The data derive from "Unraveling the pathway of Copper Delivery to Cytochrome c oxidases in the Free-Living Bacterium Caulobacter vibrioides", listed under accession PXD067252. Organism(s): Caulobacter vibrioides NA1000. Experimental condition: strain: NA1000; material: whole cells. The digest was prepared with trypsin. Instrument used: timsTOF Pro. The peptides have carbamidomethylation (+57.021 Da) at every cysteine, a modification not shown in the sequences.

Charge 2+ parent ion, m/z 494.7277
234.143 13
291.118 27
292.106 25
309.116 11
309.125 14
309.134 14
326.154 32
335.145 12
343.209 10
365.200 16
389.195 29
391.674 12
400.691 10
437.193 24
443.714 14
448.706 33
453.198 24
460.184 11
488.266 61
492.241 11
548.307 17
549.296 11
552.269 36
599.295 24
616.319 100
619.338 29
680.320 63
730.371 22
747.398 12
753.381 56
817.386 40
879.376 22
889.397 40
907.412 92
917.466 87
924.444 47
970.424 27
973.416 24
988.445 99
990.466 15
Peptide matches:
* GNHQVMM(ox)R | uncertain
* GNHQVM(ox)MR | uncertain
The site of the modification is ambiguous.
Organism: Caulobacter vibrioides
Measured neutral mass: 987.441 Da
Ion assignments (first sequence):
  291.118 b3-H2O
  292.106 b3-NH3
  309.134 b3
  400.691 y6-NH3^2+
  437.193 b4
  453.198 y3
  488.266 y4-CH4SO
  552.269 y4
  680.320 y5
  817.386 y6